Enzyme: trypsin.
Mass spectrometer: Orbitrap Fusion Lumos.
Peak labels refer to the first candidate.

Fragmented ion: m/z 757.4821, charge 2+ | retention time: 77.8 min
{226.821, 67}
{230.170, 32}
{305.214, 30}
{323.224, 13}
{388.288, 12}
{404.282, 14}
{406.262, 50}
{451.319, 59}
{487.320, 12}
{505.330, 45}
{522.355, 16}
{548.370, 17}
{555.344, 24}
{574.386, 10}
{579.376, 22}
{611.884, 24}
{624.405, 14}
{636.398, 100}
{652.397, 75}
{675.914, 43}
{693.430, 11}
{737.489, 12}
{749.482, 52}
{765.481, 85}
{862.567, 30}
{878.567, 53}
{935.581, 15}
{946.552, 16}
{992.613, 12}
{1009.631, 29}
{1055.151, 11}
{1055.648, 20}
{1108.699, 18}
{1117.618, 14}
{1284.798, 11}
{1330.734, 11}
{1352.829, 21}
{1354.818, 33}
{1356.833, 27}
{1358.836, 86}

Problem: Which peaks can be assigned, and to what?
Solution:
| m/z | ion |
|---|---|
| 451.319 | y1 +K[TMTpro] |
| 522.355 | y2 +A |
| 579.376 | y3 +G |
| 636.398 | y4 +G |
| 749.482 | y5 +I |
| 862.567 | y6 +L |
| 1009.631 | y7 +F |
| 1108.699 | y8 +V |
| 406.262 | b1 +[TMTpro]-T |
| 505.330 | b2 +V |
| 652.397 | b3 +F |
| 765.481 | b4 +L |
| 878.567 | b5 +I |
| 935.581 | b6 +G |
| 992.613 | b7 +G |
| 487.320 | b2-H2O |
| 624.405 | a3 |
| 737.489 | a4 |
| 305.214 | whole tag |

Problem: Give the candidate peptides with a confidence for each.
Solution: [TMTpro]-TVFLIGGAK[TMTpro] [high]

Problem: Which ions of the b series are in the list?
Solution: b1, b2, b3, b4, b5, b6 and b7.